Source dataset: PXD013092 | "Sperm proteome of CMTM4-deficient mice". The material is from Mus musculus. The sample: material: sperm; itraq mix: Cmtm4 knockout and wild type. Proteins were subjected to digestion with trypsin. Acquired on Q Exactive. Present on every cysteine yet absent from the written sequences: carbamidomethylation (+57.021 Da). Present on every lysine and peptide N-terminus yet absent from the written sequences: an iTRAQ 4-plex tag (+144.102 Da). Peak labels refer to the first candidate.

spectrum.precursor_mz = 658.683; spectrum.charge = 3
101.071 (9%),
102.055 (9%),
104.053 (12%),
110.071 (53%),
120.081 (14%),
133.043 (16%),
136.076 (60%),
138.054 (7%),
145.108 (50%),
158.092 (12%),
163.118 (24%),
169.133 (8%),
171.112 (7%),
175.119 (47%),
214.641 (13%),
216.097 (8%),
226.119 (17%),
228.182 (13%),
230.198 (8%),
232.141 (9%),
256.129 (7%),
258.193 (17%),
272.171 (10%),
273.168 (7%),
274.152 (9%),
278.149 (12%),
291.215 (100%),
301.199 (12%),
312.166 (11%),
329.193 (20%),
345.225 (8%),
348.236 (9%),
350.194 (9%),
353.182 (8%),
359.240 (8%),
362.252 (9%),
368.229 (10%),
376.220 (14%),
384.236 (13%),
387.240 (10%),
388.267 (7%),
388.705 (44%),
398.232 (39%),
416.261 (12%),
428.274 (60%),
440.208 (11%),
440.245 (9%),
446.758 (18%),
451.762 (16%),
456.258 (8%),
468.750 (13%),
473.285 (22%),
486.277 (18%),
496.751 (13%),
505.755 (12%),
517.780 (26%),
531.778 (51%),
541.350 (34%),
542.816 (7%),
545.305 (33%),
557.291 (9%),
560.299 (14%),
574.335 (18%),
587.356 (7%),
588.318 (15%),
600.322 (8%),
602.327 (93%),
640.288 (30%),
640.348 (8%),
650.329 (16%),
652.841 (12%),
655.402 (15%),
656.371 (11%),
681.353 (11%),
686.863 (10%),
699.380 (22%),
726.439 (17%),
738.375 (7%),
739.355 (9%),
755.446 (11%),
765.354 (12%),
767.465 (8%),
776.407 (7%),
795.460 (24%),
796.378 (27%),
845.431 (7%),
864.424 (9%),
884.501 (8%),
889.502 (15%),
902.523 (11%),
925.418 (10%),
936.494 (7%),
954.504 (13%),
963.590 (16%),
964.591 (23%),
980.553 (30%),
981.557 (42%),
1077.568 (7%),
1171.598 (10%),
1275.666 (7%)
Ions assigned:
ion	m/z
y1+	291.215
y2+	428.274
y2++	214.641
y4+	655.402
y5+	726.439
y6+	889.502
y8+	1077.568
y10+	1275.666
y11++	686.863
b1+	258.193
b2+	359.240
b3+	473.285
b4+	602.327
b5+	699.380
b8+	954.504
b3-NH3+	456.258
b8-H2O+	936.494
a1+	230.198
a4+	574.335
internal PTG	256.129
internal PPTG	353.182
Imm-E	102.055
Imm-M	104.053
Imm-H	110.071
Imm-Y	136.076
whole tag	145.108
Proposed sequence: ITNEPPTGMYANLHK
Match confidence: confident
Calculated monoisotopic mass: 1973.0284 Da
Share of listed intensity explained: 37%
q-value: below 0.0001
Protein: Dynein axonemal heavy chain 17 (Dnah17, Q69Z23)
Organism: Mus musculus
Order not shown by the fragments: P6-T7, N12-L13